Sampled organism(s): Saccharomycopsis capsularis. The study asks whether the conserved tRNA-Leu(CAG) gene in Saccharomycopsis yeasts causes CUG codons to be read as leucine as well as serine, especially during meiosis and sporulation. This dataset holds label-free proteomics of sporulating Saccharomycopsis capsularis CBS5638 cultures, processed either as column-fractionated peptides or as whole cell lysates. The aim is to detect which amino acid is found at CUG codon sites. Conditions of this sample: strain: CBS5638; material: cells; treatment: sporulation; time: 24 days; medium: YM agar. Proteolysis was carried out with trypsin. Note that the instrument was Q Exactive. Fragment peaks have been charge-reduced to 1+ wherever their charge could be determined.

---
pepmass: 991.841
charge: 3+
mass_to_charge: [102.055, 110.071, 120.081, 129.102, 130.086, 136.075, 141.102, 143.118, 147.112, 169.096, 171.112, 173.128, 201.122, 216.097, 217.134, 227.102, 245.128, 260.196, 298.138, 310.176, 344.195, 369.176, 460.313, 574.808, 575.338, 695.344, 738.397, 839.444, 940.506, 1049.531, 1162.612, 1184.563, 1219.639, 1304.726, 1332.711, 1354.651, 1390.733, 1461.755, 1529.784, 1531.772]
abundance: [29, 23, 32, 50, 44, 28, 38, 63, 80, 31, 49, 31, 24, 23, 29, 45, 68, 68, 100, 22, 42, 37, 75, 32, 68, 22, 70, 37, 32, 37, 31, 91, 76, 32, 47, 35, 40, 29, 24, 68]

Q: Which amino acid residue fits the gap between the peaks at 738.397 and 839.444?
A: The match is threonine (T): gap 101.047, residue mass 101.048.

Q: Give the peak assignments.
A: E immonium 102.06; H immonium 110.07; F immonium 120.08; y1-H2O 129.10; y1-NH3 130.09; Y immonium 136.08; a2 141.10; internal-LG-CO 143.12; y1 147.11; b2 169.10; internal-LG 171.11; internal-SI-CO 173.13; internal-SI 201.12; internal-SAG 216.10; internal-PE 227.10; y2 260.20; b3 298.14; b4 369.18; y4 460.31; y5 575.34; internal-PEALFH 695.34; y6 738.40; y7 839.44; y8 940.51; b10 1049.53; b11 1162.61; y10 1184.56; b12 1219.64; a13 1304.73; b13 1332.71; y12 1354.65; b14 1461.76

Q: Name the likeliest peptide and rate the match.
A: APEALFHPSVLGLESAGIDETTYN(+0.98)SILK
Posterior probability: 99%

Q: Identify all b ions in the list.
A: b2, b3, b4, b10, b11, b12, b13 and b14.